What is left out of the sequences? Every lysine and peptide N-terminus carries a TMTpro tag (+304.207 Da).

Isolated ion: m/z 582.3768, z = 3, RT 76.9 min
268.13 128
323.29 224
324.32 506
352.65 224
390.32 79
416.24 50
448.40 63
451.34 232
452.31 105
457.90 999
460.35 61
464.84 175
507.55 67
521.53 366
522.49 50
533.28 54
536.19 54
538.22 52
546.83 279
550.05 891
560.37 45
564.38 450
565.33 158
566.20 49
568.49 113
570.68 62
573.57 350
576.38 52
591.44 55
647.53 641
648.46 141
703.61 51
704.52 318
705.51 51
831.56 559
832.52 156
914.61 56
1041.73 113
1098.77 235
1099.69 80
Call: TLLAQPLGPVK
Confidence: confident
Formula: C69[13C]14H143N15[15N]4O20
Ion assignments: 324.32 -> y3++, 352.65 -> y4++ or b4++, 416.24 -> b5++, 451.34 -> y1, 457.90 -> y6++, 464.84 -> b6++, 521.53 -> b7++, 550.05 -> b8++, 576.38 -> precursor-H2O+++, 647.53 -> y3, 648.46 -> y3 iso1, 703.61 -> b4, 704.52 -> y4, 705.51 -> y4 iso1, 831.56 -> b5, 832.52 -> b5 iso1, 914.61 -> y6, 1041.73 -> b7, 1098.77 -> b8, 1099.69 -> b8 iso1

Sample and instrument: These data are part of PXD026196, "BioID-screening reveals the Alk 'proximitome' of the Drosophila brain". Source organism: Drosophila melanogaster. Sample details: material: larval brain; extract: streptavidin pull-down of biotinylated proteins. Proteins were subjected to digestion with trypsin. Fragmentation was carried out by CID, with Orbitrap Fusion Lumos as the instrument. The fragment scans are low resolution (about ±0.5 m/z).